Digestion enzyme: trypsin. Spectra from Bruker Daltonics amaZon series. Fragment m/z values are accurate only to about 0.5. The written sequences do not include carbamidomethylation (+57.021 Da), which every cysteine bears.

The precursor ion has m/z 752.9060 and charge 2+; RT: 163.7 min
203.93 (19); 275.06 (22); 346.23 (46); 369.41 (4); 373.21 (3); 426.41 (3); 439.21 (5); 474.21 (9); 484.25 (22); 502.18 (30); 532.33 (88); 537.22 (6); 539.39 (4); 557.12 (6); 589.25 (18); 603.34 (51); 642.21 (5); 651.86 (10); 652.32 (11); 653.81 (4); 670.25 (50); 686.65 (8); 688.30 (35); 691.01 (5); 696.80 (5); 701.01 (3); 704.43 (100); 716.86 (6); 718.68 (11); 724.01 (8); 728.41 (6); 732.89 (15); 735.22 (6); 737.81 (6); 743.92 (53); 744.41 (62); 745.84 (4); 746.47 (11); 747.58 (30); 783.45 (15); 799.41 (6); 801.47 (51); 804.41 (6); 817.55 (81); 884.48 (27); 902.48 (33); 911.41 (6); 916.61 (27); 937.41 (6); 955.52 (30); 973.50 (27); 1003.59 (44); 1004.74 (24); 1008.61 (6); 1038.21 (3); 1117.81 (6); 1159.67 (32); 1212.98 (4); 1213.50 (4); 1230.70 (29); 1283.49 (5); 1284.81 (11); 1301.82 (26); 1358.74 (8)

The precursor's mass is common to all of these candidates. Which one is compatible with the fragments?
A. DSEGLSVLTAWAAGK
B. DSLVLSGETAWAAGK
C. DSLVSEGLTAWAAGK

A

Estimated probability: 99%
Explained peaks:
m/z 704.43: y7
m/z 532.33: y5
m/z 817.55: y8
m/z 743.92: precursor-H2O++
m/z 603.34: y6
m/z 801.47: b8
m/z 670.25: b7-H2O
m/z 346.23: y4
m/z 1003.59: y10
m/z 688.30: b7
m/z 902.48: b9
m/z 1159.67: b11
m/z 955.52: b10-H2O
m/z 502.18: b5
m/z 1230.70: b12
m/z 884.48: b9-H2O
m/z 916.61: y9
m/z 973.50: b10
m/z 1004.74: y10 13C
m/z 484.25: b5-H2O
m/z 275.06: y3
m/z 589.25: b6
m/z 783.45: b8-H2O
m/z 1284.81: y13-H2O
m/z 652.32: y13++
m/z 474.21: a5
m/z 1358.74: b14
m/z 799.41: y8-H2O